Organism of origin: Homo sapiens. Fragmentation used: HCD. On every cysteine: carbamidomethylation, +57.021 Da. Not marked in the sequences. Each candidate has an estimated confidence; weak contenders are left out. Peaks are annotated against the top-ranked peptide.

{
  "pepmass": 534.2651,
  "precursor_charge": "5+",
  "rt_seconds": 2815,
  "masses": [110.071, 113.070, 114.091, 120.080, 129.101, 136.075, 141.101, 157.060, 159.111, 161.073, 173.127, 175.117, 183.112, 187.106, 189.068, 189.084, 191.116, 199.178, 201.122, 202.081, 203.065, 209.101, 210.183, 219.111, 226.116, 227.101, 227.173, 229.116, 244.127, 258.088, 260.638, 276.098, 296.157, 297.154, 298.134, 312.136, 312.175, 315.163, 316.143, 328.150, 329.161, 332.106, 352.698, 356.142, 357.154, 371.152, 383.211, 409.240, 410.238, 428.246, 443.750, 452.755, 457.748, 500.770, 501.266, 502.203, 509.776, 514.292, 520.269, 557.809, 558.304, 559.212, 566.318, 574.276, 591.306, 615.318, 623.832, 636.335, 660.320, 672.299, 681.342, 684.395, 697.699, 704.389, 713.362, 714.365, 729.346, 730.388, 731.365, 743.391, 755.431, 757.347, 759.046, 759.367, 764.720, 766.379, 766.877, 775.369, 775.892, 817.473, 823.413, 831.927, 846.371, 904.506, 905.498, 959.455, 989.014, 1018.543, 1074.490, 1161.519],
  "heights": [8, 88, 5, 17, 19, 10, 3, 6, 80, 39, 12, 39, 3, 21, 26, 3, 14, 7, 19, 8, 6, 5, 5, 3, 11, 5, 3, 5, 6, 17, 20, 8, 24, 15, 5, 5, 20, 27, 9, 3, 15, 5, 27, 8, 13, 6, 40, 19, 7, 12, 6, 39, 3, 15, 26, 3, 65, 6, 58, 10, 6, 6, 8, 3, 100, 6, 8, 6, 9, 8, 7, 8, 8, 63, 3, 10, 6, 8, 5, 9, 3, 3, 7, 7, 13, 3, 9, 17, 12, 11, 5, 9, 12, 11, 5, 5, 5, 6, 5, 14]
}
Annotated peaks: y1 = 175.117, y2 = 312.175, y3 = 383.211, y4 = 520.269, y4++ = 260.638, y5 = 591.306, y5++ = 296.157, y6 = 704.389, y6++ = 352.698, y7 = 817.473, y7++ = 409.240, y8 = 904.506, y8++ = 452.755, y9 = 1018.543, y9++ = 509.776, y10++ = 566.318, y11++ = 623.832, y12++ = 681.342, y15++ = 831.927, y21+++ = 764.720, b2 = 189.068, b3 = 276.098, y5-NH3 = 574.276, y8-H2O++ = 443.750, y9-H2O++ = 500.770, y9-NH3++ = 501.266, y10-NH3++ = 557.809, y11-NH3++ = 615.318, y14-H2O++ = 766.379, y14-NH3++ = 766.877, y15-NH3++ = 823.413, b3-H2O = 258.088, b4-H2O = 357.154, b6-H2O = 559.212, b7-H2O = 672.299, a2 = 161.073, int(SV-CO) = 159.111, int(LS-CO) = 173.127, int(LS-H2O) = 183.112, int(SV) = 187.106, int(ST) = 189.084, int(LI-CO) = 199.178, int(LS) = 201.122, int(NS) = 202.081, int(SD) = 203.065, int(AH) = 209.101, int(LI) = 227.173, int(DL) = 229.116, int(DK) = 244.127, int(ADK) = 315.163, int(TDD) = 332.106, int(LADK) = 428.246, imm H = 110.071
Best match: GMSVSDLADKLSTDDLNSLIAHAHR selected as M+1, probability 90%
Modifications: none | Chemical formula: C111H184N34O40S | Calculated monoisotopic mass: 2665.3130 Da | Intensity explained: 70% | Bond coverage: 16 of 24 | Observed mass: 2666.289 Da (M+1 peak) | Residues whose order the peaks leave open: G1-M2, S5-K10, L11-T13